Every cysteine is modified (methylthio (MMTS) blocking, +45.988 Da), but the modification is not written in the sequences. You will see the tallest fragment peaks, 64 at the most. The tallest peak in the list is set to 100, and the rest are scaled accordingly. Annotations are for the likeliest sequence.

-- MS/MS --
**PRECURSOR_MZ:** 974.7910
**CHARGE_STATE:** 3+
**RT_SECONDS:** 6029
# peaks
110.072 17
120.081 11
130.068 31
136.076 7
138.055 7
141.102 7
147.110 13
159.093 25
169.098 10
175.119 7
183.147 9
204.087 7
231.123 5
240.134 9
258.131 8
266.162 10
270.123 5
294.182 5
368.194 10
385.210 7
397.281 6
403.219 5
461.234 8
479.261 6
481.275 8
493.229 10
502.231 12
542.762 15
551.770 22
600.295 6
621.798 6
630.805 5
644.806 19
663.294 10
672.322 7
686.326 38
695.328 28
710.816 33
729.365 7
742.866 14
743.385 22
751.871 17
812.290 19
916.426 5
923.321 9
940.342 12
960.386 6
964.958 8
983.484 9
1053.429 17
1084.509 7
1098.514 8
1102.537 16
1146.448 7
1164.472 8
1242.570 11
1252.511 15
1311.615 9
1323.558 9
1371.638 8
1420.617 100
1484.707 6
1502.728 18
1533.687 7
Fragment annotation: y1 147.110; y4 461.234; y4++ 231.123; y6 663.294; y7 812.290; y8 940.342; y9 1053.429; y11 1252.511; y12 1323.558; y13 1420.617; y13++ 710.816; y14 1533.687; b2 266.162; b3 403.219; b8 916.426; b9++ 502.231; b10 1102.537; b10++ 551.770; b11++ 644.806; b12++ 695.328; b13 1502.728; b13++ 751.871; y8-NH3 923.321; y10-NH3 1164.472; b3-H2O 385.210; b9-H2O++ 493.229; b10-H2O 1084.509; b10-H2O++ 542.762; b12-H2O 1371.638; b12-H2O++ 686.326; b13-H2O 1484.707; b13-H2O++ 742.866; b18-NH3++ 983.484; internal PA-CO 141.102; internal PA 169.098; internal PAA 240.134; internal PAAQ 368.194; internal PAAQL 481.275; imm H 110.072; imm W 159.093
Best candidate: HKHPSEAESVWTLPAAQLQCSDGEQK
Reliability: 99%
Other possibilities: none
Theoretical neutral mass: 2921.3436 Da; Mass error: +2.6 ppm; Matched intensity: 75%; Bond coverage: 16 of 25; Precursor neutral mass: 2921.351 Da; Residues the ladder does not order: H1-K2, P4-E8, A16-Q17, S21-D22, G23-Q25

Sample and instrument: Taxon: Gallus gallus. The sample: strain: specific-pathogen-free White Leghorn; material: spleen; time: 4 days post-infection. Proteins were cut into peptides with trypsin. MS instrument: Q Exactive.